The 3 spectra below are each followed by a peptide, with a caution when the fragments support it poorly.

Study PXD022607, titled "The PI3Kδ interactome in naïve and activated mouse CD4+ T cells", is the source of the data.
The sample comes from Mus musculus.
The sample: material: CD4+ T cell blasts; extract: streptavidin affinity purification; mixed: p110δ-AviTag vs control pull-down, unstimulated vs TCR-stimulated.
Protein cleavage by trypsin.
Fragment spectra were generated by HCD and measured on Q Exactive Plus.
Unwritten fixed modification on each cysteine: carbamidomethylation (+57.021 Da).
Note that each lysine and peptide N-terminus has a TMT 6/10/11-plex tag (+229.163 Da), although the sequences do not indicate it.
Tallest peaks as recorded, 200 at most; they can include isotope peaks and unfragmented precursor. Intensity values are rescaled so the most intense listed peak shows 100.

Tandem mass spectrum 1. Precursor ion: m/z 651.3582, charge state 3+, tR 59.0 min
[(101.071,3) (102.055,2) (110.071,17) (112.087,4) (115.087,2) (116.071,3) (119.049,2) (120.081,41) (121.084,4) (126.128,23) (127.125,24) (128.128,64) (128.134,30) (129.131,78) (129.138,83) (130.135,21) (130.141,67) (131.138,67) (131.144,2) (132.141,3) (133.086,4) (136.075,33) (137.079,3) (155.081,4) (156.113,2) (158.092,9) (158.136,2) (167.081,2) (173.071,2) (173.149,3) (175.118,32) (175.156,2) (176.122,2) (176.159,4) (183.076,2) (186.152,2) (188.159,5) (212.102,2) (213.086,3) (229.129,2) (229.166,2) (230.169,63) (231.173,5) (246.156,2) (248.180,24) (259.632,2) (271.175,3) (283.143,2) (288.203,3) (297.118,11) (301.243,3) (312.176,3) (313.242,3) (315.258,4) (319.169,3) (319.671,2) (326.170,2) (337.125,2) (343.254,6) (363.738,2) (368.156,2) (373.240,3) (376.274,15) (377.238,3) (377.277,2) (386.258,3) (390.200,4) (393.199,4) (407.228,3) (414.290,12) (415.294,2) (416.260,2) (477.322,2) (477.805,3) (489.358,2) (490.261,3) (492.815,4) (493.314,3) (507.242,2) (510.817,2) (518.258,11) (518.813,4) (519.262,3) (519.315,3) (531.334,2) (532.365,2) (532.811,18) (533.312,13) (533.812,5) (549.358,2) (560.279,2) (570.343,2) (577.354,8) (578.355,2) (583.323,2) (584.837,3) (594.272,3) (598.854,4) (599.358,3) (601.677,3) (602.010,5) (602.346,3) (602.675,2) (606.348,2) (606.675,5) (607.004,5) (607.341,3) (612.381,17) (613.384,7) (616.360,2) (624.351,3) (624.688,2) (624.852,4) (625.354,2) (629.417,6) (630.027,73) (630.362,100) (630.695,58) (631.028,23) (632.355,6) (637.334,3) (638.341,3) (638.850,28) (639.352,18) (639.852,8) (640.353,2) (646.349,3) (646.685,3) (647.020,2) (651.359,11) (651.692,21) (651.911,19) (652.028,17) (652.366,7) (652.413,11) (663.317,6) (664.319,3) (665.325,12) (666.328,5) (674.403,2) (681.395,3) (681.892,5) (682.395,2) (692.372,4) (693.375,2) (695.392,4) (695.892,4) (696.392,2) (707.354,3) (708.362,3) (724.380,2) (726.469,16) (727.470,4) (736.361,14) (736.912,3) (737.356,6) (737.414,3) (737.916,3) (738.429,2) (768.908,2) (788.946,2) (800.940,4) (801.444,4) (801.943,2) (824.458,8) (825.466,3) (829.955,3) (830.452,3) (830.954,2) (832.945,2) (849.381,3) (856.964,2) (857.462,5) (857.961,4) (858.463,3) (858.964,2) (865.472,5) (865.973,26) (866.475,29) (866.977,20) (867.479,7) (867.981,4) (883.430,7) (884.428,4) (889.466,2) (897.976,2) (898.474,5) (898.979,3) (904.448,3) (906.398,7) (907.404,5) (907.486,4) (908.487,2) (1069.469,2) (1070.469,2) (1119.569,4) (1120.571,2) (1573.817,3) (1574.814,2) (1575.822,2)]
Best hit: M(diox)NSLKPDLM(ox)QLR
Estimated confidence: 40%
Neutral mass: 1951.053 Da
Interpreted peaks: y1 at 175.118, y2 at 288.203, y3 at 416.260, b1 at 393.199, b2 at 507.242, b3 at 594.272, b4 at 707.354, b5^2 at 532.811, b7^2 at 638.850, b8^2 at 695.392, b9^2 at 768.908, b10^2 at 832.945, y1-17 at 158.092, y2-17 at 271.175, y5-64 at 612.381, y7-64 at 824.458, p-64^3 at 630.027, p^3 at 651.359, imm(Q) at 101.071, imm(R-17) at 112.087, intact tag at 230.169, reporter at 126.128, reporter at 127.125, reporter at 128.128, reporter at 128.134, reporter at 129.131, reporter at 129.138, reporter at 130.135, reporter at 130.141, reporter at 131.138, reporter at 131.144, reporter iso1 at 132.141, y1 iso1 at 176.122, intact tag iso1 at 231.173, b5^2 iso1 at 533.312, b5^2 iso2 at 533.812, y5-64 iso1 at 613.384, p-64^3 iso1 at 630.362, p-64^3 iso2 at 630.695, p-64^3 iso3 at 631.028, b7^2 iso1 at 639.352, b7^2 iso2 at 639.852, b7^2 iso3 at 640.353, p^3 iso1 at 651.692, p^3 iso2 at 652.028, p^3 iso3 at 652.366, b8^2 iso1 at 695.892, b8^2 iso2 at 696.392, y7-64 iso1 at 825.466

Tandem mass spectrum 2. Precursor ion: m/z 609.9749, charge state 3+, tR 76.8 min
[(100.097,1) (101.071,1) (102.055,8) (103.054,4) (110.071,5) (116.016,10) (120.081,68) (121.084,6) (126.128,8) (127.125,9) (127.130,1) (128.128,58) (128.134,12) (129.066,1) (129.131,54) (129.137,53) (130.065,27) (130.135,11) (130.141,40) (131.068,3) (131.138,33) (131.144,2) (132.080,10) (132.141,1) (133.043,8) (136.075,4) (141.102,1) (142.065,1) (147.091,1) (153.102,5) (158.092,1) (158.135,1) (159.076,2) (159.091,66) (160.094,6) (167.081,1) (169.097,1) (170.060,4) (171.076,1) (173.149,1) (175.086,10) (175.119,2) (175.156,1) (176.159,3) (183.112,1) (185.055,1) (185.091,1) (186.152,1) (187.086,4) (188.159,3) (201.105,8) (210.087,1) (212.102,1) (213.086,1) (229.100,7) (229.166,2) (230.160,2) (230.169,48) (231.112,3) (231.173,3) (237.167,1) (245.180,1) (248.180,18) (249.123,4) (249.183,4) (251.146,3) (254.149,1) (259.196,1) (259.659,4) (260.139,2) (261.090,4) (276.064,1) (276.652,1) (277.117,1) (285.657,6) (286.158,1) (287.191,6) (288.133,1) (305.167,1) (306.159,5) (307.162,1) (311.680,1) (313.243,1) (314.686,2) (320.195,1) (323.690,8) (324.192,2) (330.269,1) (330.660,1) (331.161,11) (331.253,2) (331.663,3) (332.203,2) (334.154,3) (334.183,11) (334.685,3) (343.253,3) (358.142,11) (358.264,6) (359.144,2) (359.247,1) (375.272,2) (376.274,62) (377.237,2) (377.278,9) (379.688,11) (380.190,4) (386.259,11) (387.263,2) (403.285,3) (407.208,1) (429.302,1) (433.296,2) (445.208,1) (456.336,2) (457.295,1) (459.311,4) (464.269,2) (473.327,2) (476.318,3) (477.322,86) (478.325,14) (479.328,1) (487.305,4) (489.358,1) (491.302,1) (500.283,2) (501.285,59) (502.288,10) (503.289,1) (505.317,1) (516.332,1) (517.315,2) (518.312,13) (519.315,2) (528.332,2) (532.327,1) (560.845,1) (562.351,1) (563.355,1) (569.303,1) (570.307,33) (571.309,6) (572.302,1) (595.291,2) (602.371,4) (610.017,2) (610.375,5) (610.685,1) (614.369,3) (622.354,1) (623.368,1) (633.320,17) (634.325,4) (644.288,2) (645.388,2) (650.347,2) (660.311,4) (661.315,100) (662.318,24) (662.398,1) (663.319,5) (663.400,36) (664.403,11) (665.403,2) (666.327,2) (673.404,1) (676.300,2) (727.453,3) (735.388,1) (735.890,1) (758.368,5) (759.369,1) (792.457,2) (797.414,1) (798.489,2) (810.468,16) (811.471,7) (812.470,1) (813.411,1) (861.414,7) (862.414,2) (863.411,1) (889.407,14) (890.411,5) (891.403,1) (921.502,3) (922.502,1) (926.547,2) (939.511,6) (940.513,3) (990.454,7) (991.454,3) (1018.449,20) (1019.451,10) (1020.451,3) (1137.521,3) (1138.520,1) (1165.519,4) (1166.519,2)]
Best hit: GVDCPMEFWTK
Estimated confidence: 99%
Explained intensity: 76%
Backbone bonds with an ion: 10 of 10
Neutral mass: 1826.903 Da
Interpreted peaks: y1 at 376.274, y2 at 477.322, y3 at 663.400, y3^2 at 332.203, y4 at 810.468, y5 at 939.511, b1 at 287.191, b2 at 386.259, b3 at 501.285, b4 at 661.315, b5 at 758.368, b6 at 889.407, b7 at 1018.449, b8 at 1165.519, y1-17 at 359.247, y2-18 at 459.311, y2-18^2 at 230.160, y3-18 at 645.388, y3-17^2 at 323.690, y4-18 at 792.457, y5-18 at 921.502, a1 at 259.196, a2 at 358.264, a4 at 633.320, a6 at 861.414, a7 at 990.454, a8 at 1137.521, internal PM-28 at 201.105, internal PM at 229.100, internal EF-28 at 249.123, internal WT-28 at 260.139, internal ME at 261.090, internal DC at 276.064, internal EF at 277.117, internal WT at 288.133, internal FW-28 at 306.159, internal FW at 334.154, internal PME at 358.142, imm(E) at 102.055, imm(F) at 120.081, imm(C(cam)) at 133.043, imm(W) at 159.091, intact tag at 230.169, reporter at 126.128, reporter at 127.125, reporter at 127.130, reporter at 128.128, reporter at 128.134, reporter at 129.131, reporter at 129.137, reporter at 130.135, reporter at 130.141, reporter at 131.138, reporter at 131.144, imm(F) iso1 at 121.084, reporter iso1 at 132.141, imm(W) iso1 at 160.094, intact tag iso1 at 231.173, internal FW-28 iso1 at 307.162, y3-17^2 iso1 at 324.192, internal PME iso1 at 359.144, y1 iso1 at 377.278, b2 iso1 at 387.263, y2 iso1 at 478.325, y2 iso2 at 479.328, b3 iso1 at 502.288, b3 iso2 at 503.289, a4 iso1 at 634.325, b4 iso1 at 662.318, b4 iso2 at 663.319, y3 iso1 at 664.403, y3 iso2 at 665.403, b5 iso1 at 759.369, y4 iso1 at 811.471, y4 iso2 at 812.470, a6 iso1 at 862.414, a6 iso2 at 863.411, b6 iso1 at 890.411, y5-18 iso1 at 922.502, y5 iso1 at 940.513, a7 iso1 at 991.454, b7 iso1 at 1019.451, b7 iso2 at 1020.451, a8 iso1 at 1138.520, b8 iso1 at 1166.519

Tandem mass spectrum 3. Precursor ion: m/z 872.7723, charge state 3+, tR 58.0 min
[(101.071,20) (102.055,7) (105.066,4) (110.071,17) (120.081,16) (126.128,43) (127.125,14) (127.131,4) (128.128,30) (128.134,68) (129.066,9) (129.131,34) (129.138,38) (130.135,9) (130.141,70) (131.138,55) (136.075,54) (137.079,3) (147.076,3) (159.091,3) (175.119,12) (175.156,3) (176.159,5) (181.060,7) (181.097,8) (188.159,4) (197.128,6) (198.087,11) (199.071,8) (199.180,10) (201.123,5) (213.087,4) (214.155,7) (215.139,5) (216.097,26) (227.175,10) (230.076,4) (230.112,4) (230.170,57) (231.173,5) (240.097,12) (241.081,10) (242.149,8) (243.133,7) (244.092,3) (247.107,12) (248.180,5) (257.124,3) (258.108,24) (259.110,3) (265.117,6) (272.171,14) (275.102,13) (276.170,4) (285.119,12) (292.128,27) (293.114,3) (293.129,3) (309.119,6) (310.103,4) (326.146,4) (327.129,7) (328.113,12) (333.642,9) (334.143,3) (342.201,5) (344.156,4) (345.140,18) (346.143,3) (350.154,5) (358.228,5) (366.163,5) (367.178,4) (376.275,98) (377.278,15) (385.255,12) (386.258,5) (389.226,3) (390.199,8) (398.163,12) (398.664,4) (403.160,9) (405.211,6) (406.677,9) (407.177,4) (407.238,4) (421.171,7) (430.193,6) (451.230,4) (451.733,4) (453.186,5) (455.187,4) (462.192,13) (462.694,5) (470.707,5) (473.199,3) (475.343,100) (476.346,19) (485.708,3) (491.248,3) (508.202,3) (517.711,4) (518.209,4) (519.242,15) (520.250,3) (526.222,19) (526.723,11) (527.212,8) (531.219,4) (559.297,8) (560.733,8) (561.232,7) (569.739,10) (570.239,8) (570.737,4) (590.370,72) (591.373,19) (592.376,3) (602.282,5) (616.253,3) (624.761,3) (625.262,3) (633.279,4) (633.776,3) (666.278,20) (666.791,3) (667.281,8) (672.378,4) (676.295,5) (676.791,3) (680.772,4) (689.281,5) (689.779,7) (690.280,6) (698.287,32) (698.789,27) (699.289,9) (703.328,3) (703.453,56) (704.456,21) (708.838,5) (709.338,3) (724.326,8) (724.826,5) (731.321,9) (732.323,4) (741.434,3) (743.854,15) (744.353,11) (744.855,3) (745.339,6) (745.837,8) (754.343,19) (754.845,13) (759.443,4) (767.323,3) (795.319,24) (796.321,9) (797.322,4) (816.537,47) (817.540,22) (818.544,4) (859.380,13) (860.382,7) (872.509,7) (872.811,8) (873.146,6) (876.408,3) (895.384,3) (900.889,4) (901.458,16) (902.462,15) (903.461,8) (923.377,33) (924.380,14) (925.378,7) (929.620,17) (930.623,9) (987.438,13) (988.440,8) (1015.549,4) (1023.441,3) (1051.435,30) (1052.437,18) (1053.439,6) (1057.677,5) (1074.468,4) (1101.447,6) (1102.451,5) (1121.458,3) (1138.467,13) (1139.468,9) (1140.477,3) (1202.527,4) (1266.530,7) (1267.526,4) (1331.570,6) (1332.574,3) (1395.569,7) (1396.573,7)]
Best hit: CEM(ox)EQQSQEYQILLDVK with an M+1 precursor
Estimated confidence: 99%
Explained intensity: 68%
Backbone bonds with an ion: 16 of 16
Source protein: Keratin, type I cytoskeletal 16 (KRT16, P08779)
Location: 391-407
Neutral mass: 2615.295 Da (M+1 peak)
Interpreted peaks: y1 at 376.275, y2 at 475.343, y3 at 590.370, y4 at 703.453, y5 at 816.537, y6 at 929.620, y7 at 1057.677, b1 at 390.199, b2 at 519.242, b3 at 666.278, b4 at 795.319, b5 at 923.377, b6 at 1051.435, b7 at 1138.467, b8 at 1266.530, b9 at 1395.569, b3-64 at 602.282, b4-64 at 731.321, b5-64 at 859.380, b6-64 at 987.438, b7-64 at 1074.468, b8-64 at 1202.527, b9-64 at 1331.570, a2 at 491.248, a4 at 767.323, a5 at 895.384, a6 at 1023.441, internal QS-18 at 198.087, internal IL-28 at 199.180, internal QI-28 at 214.155, internal QS at 216.097, internal IL at 227.175, internal EQ-28 at 230.112, internal EQ-18 at 240.097, internal QI at 242.149, internal QQ at 257.124, internal EQ at 258.108, internal EY-28 at 265.117, internal EY-18 at 275.102, internal YQ at 292.128, internal EY at 293.114, internal QQS-18 at 326.146, internal SQE-18 at 327.129, internal LLD at 342.201, internal QQS at 344.156, internal SQE at 345.140, internal QEY-18 at 403.160, internal YQI at 405.211, internal QEY at 421.171, internal EQQS at 473.199, internal SQEY at 508.202, imm(Q) at 101.071, imm(E) at 102.055, imm(Y) at 136.075, intact tag at 230.170, reporter at 126.128, reporter at 127.125, reporter at 127.131, reporter at 128.128, reporter at 128.134, reporter at 129.131, reporter at 129.138, reporter at 130.135, reporter at 130.141, reporter at 131.138, imm(Y) iso1 at 137.079, intact tag iso1 at 231.173, internal EQ iso1 at 259.110, internal YQ iso1 at 293.129, internal SQE iso1 at 346.143, y1 iso1 at 377.278, y2 iso1 at 476.346, b2 iso1 at 520.250, y3 iso1 at 591.373, y3 iso2 at 592.376, b3 iso1 at 667.281, y4 iso1 at 704.456, b4-64 iso1 at 732.323, b4 iso1 at 796.321, b4 iso2 at 797.322, y5 iso1 at 817.540, y5 iso2 at 818.544, b5-64 iso1 at 860.382, b5 iso1 at 924.380, b5 iso2 at 925.378, y6 iso1 at 930.623, b6-64 iso1 at 988.440, b6 iso1 at 1052.437, b6 iso2 at 1053.439, b7 iso1 at 1139.468, b7 iso2 at 1140.477, b8 iso1 at 1267.526, b9-64 iso1 at 1332.574, b9 iso1 at 1396.573